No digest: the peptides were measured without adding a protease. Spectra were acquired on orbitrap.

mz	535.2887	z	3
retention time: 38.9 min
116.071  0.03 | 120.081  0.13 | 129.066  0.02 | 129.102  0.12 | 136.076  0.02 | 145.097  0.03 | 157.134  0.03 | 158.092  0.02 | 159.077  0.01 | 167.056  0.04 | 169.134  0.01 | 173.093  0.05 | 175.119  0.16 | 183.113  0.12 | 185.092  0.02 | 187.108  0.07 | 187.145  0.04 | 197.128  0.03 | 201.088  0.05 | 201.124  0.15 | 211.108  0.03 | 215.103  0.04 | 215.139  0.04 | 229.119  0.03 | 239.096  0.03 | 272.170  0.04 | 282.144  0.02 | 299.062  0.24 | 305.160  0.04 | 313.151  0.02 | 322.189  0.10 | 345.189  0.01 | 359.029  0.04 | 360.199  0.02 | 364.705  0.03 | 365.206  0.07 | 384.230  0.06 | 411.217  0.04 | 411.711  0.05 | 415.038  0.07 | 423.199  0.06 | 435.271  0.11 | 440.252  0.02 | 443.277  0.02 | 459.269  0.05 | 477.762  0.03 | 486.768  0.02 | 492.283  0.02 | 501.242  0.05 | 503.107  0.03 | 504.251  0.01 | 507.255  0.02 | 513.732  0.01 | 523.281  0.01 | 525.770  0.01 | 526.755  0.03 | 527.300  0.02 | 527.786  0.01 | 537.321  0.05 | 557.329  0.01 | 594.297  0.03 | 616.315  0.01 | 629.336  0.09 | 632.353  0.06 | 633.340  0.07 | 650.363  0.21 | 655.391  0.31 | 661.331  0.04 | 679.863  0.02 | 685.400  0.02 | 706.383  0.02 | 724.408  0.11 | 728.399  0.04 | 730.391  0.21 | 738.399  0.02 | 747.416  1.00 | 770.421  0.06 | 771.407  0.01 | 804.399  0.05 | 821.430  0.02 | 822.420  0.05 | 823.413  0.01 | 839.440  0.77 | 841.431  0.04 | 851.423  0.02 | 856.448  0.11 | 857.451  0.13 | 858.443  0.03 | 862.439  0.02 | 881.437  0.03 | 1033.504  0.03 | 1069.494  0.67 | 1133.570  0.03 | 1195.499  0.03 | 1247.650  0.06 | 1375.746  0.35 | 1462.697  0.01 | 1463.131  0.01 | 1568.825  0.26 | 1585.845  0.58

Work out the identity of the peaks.
y1 +R 175.119, y2 +F 322.189, y3 +I 435.271, y5 +NT 650.363, y6 +P 747.416, y7 +D 862.439, y10 +RTQ 1247.650, y11 +K 1375.746, b2 +EV 229.119, b7 857.451, y1-NH3 158.092, y2-NH3 305.160, y5-H2O 632.353, y5-NH3 633.340, y6-NH3 730.391, y6-H2O++ 365.206, y11-NH3++ 679.863, b2-H2O 211.108, b6-H2O 724.408, b7-H2O 839.440, b9-H2O++ 525.770, a2 201.124, int. TI-CO 187.145, int. TI-H2O 197.128, int. TI 215.139, int. PNT 313.151, int. RTQD 501.242, F immonium 120.081

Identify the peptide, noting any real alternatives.
EVKRTQDPNTIFR
Confidence: 99%

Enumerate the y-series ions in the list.
y1, y2, y3, y5, y6, y7, y10 and y11.

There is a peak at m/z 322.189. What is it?
m/z 322.189 represents y2, namely the last 2 residues (FR), charge 1+.